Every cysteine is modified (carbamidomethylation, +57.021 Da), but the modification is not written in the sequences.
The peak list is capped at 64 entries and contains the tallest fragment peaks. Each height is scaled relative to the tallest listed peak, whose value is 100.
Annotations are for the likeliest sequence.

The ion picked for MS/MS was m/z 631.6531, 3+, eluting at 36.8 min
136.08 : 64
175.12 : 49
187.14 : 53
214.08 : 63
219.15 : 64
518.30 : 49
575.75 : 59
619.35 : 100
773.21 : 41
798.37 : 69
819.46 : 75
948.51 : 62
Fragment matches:
mz,ion
175.12,y1 +R
518.30,y4 +SQK
619.35,y5 +T
819.46,y7 +SL
948.51,y8 +E
798.37,b9
Rank 1: STGHGASSLFESLTSQKR
Est. probability: 90%
Mods: none | Molecular formula: C79H129N25O29 | Mass error: -0.7 ppm | Explained intensity: 54% | Cleavages seen: 6 of 17 | Precursor neutral mass: 1891.937 Da

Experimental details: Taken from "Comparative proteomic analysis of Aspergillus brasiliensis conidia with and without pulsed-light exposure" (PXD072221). Sample species: Aspergillus brasiliensis CBS 101740. Conditions of this sample: strain: CBS 101740; material: conidia; treatment: pulsed light; dose: 1.24 J/cm2. Proteins were proteolysed with trypsin. Acquired on Q Exactive HF.